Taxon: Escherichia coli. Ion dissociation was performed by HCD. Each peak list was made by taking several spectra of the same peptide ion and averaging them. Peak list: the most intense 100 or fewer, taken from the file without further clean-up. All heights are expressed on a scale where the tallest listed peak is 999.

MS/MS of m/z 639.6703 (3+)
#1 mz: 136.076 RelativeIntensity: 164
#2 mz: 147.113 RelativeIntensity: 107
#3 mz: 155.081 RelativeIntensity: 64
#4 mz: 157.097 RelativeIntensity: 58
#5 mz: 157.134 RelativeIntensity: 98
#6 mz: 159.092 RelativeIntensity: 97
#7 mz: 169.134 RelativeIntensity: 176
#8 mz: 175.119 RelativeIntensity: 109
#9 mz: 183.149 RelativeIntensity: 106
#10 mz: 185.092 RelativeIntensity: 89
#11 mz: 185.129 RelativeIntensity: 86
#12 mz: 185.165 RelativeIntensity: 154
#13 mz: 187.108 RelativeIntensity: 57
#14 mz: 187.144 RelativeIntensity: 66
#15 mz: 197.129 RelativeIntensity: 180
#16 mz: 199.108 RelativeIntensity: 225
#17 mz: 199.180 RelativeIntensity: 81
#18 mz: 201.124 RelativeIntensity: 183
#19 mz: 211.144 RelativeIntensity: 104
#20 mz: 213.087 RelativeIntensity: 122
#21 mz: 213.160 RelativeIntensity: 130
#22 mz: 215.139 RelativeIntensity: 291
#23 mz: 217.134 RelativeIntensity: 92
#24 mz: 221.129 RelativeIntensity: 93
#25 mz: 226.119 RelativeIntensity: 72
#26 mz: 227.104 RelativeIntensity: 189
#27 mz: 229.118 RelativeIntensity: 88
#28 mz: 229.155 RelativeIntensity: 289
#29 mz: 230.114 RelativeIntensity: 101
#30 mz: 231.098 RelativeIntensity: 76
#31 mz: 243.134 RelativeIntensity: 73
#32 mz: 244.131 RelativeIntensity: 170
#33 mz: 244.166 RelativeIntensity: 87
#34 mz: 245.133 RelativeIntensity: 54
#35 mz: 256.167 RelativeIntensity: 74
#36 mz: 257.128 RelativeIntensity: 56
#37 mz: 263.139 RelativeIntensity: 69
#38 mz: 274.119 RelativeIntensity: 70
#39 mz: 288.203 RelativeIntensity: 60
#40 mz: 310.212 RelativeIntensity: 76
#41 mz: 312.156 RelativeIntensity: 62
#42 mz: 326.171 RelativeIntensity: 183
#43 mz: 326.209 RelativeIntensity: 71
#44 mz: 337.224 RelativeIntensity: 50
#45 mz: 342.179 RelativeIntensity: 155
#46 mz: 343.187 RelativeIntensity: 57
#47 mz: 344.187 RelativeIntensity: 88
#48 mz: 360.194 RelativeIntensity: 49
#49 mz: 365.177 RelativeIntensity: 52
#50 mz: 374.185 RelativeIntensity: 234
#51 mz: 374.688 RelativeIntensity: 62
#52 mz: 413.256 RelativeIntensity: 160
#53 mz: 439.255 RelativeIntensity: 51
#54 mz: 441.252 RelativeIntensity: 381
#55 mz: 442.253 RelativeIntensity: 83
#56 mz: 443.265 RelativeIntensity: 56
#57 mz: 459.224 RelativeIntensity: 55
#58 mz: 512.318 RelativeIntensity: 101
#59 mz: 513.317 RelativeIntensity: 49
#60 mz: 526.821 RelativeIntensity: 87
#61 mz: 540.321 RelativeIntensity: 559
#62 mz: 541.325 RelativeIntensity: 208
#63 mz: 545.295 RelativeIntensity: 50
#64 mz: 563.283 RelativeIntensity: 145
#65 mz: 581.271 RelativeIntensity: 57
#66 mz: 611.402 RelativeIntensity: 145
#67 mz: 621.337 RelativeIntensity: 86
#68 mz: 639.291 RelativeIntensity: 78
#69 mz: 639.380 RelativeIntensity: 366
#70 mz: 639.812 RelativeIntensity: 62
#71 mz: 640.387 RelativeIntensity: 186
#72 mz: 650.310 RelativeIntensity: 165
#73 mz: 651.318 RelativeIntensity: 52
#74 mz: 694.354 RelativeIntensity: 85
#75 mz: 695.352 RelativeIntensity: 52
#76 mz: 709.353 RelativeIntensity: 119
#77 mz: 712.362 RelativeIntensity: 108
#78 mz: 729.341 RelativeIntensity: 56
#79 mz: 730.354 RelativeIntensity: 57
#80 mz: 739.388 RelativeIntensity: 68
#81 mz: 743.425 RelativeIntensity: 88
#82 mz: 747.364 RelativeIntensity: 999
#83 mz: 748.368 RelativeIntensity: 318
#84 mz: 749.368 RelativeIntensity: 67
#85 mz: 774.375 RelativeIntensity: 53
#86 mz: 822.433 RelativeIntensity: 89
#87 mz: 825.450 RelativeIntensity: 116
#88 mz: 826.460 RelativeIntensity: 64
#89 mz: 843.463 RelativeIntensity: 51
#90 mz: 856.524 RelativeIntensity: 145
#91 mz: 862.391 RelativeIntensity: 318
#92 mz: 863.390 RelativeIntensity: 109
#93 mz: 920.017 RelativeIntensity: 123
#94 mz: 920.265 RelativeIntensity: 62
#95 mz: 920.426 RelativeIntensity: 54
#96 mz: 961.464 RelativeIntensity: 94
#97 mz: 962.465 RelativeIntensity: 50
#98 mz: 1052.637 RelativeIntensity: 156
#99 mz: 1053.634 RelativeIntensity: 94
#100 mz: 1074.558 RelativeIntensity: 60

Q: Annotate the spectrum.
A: 747.364: y7 | 862.391: y8 | 748.368: y7 M+1 | 374.185: y7++ | 326.171: b3-H2O | 650.310: y6 | 413.256: int(WLL) | 563.283: y5 | 213.087: b2-H2O | 825.450: b7-H2O | 863.390: y8 M+1 | 712.362: b6-H2O | 512.318: int(WLLV) | 230.114: y4-NH3++ | 159.092: W immonium | 961.464: y9 | 344.187: b3 | 231.098: b2 | 749.368: y7 M+2 | 826.460: b7-H2O M+1 | 374.688: y7++ M+1 | 312.156: int(VDP) | 1074.558: y10 | 459.224: y4-NH3 | 651.318: y6 M+1 | 365.177: y7-H2O++ | 843.463: b7 | 439.255: b4-H2O | 962.465: y9 M+1 | 513.317: int(WLLV) M+1

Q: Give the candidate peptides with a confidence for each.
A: ETILSWLLVDPSSTARE
Estimated confidence: 99%
Alternative assignments: -

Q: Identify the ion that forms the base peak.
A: At m/z 747.364: y7, corresponding to the last 7 residues (PSSTARE), charge 1+.

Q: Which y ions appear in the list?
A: y5, y6, y7, y8, y9 and y10.

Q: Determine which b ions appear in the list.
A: b2, b3 and b7.